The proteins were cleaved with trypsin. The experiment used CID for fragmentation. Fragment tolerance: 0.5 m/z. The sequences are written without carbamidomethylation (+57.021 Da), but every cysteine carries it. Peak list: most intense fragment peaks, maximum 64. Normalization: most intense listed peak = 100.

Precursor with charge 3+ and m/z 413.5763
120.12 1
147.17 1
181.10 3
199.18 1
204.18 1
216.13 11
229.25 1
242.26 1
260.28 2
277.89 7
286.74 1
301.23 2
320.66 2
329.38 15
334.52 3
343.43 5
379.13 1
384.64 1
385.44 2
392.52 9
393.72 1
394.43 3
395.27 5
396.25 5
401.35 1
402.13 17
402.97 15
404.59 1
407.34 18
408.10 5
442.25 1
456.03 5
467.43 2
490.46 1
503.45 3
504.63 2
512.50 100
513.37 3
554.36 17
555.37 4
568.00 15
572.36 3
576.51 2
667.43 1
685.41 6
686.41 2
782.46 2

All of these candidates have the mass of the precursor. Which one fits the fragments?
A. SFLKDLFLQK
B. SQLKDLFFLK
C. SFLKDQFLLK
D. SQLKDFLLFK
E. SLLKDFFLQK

B, that is, SQLKDLFFLK. Totals of matched b and y ions: 2 for A, 20 for B, 4 for C, 15 for D and 3 for E.

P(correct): 99%
Annotated peaks: 216.13 -> b2, 260.28 -> y2, 329.38 -> b3, 343.43 -> b6²⁺, 407.34 -> y3, 456.03 -> y7²⁺, 503.45 -> y8-H2O²⁺, 512.50 -> y8²⁺, 554.36 -> y4, 555.37 -> y4 iso1, 572.36 -> b5, 576.51 -> y9²⁺, 685.41 -> b6, 686.41 -> b6 iso1, 782.46 -> y6